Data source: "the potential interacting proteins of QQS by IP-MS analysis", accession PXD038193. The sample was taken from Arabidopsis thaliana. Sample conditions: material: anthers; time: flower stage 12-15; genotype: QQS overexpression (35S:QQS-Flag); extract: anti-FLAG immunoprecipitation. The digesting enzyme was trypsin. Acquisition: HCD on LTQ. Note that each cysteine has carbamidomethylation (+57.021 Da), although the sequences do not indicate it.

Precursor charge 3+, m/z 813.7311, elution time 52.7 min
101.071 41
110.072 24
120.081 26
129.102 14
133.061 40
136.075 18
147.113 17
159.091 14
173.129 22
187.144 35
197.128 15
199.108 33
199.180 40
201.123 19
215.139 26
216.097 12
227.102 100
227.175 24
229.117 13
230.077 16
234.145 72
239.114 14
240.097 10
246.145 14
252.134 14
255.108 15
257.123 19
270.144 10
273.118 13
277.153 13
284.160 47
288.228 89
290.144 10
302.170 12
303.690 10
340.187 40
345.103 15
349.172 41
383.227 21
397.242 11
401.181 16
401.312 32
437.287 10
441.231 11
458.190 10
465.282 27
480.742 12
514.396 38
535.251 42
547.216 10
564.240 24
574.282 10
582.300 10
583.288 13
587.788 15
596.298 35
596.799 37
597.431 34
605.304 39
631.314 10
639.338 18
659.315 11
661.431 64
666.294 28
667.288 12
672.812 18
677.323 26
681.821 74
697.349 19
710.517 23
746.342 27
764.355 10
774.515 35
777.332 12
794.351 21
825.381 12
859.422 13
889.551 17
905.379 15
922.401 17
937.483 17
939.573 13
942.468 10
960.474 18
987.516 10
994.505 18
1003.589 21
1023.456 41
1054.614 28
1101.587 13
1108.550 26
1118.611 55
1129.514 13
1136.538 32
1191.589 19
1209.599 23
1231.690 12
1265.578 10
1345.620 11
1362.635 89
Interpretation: GSQQYISLTVPELTQQMWDSK
Reliability: 99%
Chemical formula: C107H167N27O36S
Theoretical neutral mass: 2438.1788 Da
Intensity explained: 39%
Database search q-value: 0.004
Precursor neutral mass: 2438.171 Da
Order not shown by the fragments: S2-Q3, L8-V10
Fragment annotation:
  147.113 y1
  234.145 y2
  349.172 y3
  535.251 y4
  666.294 y5
  794.351 y6
  922.401 y7
  1023.456 y8
  1136.538 y9
  1265.578 y10
  1362.635 y11
  681.821 y11++
  1191.589 y20++
  273.118 b3
  401.181 b4
  564.240 b5
  677.323 b6
  764.355 b7
  129.102 y1-H2O
  777.332 y6-NH3
  905.379 y7-NH3
  1345.620 y11-NH3
  672.812 y11-H2O++
  255.108 b3-H2O
  547.216 b5-NH3
  659.315 b6-H2O
  746.342 b7-H2O
  859.422 b8-H2O
  960.474 b9-H2O
  284.160 int(SLT-H2O)
  302.170 int(SLT)
  340.187 int(PEL)
  441.231 int(PELT)
  697.349 int(PELTQQ)
  101.071 immonium Q
  136.075 immonium Y
  159.091 immonium W